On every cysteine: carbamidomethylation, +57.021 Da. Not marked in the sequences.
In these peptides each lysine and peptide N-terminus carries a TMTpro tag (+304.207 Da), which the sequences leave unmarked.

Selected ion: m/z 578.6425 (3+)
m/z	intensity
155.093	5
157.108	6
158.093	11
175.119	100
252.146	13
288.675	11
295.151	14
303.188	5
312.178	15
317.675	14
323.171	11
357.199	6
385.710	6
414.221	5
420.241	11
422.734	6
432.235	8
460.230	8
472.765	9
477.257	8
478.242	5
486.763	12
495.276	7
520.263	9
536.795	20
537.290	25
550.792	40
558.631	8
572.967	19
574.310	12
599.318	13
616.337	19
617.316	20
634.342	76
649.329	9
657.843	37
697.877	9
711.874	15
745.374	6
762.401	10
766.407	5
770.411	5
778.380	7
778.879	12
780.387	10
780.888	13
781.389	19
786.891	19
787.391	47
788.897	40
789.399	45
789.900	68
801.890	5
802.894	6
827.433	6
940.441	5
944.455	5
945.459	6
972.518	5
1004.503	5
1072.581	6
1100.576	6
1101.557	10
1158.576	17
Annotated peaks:
175.119 → y(1)
312.178 → y(2)
537.290 → y(4)
634.342 → y(5)
317.675 → y(5) 2+
762.401 → y(6)
1004.503 → y(9)
1101.557 → y(10)
1158.576 → y(11)
657.843 → y(12) 2+
420.241 → b(1)
288.675 → b(2) 2+
422.734 → b(6) 2+
972.518 → b(7)
486.763 → b(7) 2+
1100.576 → b(8)
550.792 → b(8) 2+
599.318 → b(9) 2+
711.874 → b(11) 2+
157.108 → y(1)-H2O
158.093 → y(1)-NH3
295.151 → y(2)-NH3
520.263 → y(4)-NH3
617.316 → y(5)-NH3
745.374 → y(6)-NH3
649.329 → y(12)-NH3 2+
616.337 → b(3)-NH3
357.199 → b(4)-NH3 2+
770.411 → b(5)-NH3
385.710 → b(5)-NH3 2+
827.433 → b(6)-NH3
414.221 → b(6)-NH3 2+
1072.581 → a(8)
572.967 → precursor-NH3 3+
323.171 → QPP internal
460.230 → PPQH internal
Peptide call: DRGPGGQQPPQHR
Assignment confidence: confident
PTMs: only the fixed ones | Theoretical neutral mass: 1732.9042 Da | Intensity explained: 58% | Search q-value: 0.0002

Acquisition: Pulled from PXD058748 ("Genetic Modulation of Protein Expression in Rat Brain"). The biological source of the sample is Rattus norvegicus. Protease: trypsin. Instrument and fragmentation method: Orbitrap Fusion, HCD.